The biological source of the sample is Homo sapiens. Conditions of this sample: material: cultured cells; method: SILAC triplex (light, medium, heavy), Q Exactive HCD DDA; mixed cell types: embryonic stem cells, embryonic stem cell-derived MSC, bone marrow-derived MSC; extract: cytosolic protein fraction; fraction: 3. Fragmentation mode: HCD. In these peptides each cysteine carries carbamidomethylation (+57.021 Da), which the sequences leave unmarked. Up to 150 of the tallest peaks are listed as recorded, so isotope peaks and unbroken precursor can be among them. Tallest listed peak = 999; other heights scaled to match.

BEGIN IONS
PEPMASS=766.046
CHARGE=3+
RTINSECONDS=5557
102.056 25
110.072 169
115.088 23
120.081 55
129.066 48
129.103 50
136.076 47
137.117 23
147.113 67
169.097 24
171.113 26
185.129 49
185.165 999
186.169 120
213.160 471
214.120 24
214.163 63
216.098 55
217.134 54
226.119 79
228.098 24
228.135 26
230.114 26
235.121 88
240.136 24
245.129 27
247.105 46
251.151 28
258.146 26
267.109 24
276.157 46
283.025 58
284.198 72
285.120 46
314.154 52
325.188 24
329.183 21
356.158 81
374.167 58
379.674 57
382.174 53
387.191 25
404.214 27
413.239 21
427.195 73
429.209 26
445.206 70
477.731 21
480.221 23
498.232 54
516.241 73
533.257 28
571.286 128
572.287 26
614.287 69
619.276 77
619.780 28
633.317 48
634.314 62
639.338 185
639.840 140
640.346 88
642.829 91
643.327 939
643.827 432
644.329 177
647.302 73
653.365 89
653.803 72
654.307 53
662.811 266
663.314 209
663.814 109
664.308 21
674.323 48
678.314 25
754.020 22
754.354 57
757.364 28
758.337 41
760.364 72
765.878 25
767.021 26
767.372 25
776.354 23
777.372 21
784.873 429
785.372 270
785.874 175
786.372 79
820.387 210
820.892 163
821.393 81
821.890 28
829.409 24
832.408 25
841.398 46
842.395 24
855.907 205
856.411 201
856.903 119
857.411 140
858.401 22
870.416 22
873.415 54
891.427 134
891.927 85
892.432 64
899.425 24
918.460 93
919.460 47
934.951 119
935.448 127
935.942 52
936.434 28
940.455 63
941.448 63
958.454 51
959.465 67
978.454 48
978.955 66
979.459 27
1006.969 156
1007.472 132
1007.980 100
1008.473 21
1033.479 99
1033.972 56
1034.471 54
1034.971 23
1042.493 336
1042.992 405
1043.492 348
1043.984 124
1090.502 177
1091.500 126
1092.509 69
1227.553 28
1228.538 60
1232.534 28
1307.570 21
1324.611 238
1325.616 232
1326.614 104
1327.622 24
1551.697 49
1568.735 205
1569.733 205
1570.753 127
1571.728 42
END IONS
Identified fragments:
m/z 147.113: y1
m/z 276.157: y2
m/z 404.214: y3
m/z 533.257: y4
m/z 647.302: y5
m/z 918.460: y8
m/z 1033.479: y9
m/z 1090.502: y10
m/z 1227.553: y11
m/z 614.287: y11^2+
m/z 1324.611: y12
m/z 662.811: y12^2+
m/z 1568.735: y14
m/z 784.873: y14^2+
m/z 820.387: y15^2+
m/z 855.907: y16^2+
m/z 891.427: y17^2+
m/z 934.951: y18^2+
m/z 978.454: y19^2+
m/z 1006.969: y20^2+
m/z 1042.493: y21^2+
m/z 213.160: b2
m/z 284.198: b3
m/z 129.103: y1-18
m/z 258.146: y2-18
m/z 387.191: y3-17
m/z 653.803: y12-18^2+
m/z 1551.697: y14-17
m/z 776.354: y14-17^2+
m/z 185.165: a2
m/z 760.364: prec-17^3+
m/z 129.066: int AG
m/z 169.097: int AP
m/z 171.113: int VA
m/z 185.129: int AL
m/z 214.120: int AAA
m/z 216.098: int AGS
m/z 217.134: int PF-28
m/z 228.135: int LN
m/z 230.114: int SAA
m/z 235.121: int PH
m/z 240.136: int AAP
m/z 245.129: int PF
m/z 102.056: imm(E)
m/z 110.072: imm(H)
m/z 120.081: imm(F)
m/z 186.169: a2 isotope
m/z 214.163: b2 isotope
m/z 654.307: y12-18^2+ isotope
m/z 663.314: y12^2+ isotope
m/z 663.814: y12^2+ 2nd isotope
m/z 785.372: y14^2+ isotope
m/z 785.874: y14^2+ 2nd isotope
m/z 786.372: y14^2+ 3rd isotope
m/z 820.892: y15^2+ isotope
m/z 821.393: y15^2+ 2nd isotope
m/z 821.890: y15^2+ 3rd isotope
m/z 856.411: y16^2+ isotope
m/z 891.927: y17^2+ isotope
m/z 892.432: y17^2+ 2nd isotope
m/z 919.460: y8 isotope
m/z 935.448: y18^2+ isotope
m/z 935.942: y18^2+ 2nd isotope
m/z 978.955: y19^2+ isotope
m/z 979.459: y19^2+ 2nd isotope
m/z 1007.472: y20^2+ isotope
m/z 1007.980: y20^2+ 2nd isotope
m/z 1042.992: y21^2+ isotope
m/z 1043.492: y21^2+ 2nd isotope
m/z 1091.500: y10 isotope
m/z 1092.509: y10 2nd isotope
m/z 1325.616: y12 isotope
m/z 1326.614: y12 2nd isotope
m/z 1327.622: y12 3rd isotope
m/z 1569.733: y14 isotope
Proposed sequence: LVAGSSAAAPFPHGDSALNEQEK
Match confidence: confident, 99%
Elemental formula: C99H154N28O35 | Calculated monoisotopic mass: 2295.1131 Da | Explained intensity: 64% | Backbone bonds with an ion: 18 of 22 | Protein match: Ran-binding protein 9 (RANBP9, Q96S59) | Residues: 123-145 | Species: Homo sapiens | Neutral mass: 2295.116 Da | Order taken from the database: L1-V2, P10-F11, S16-L18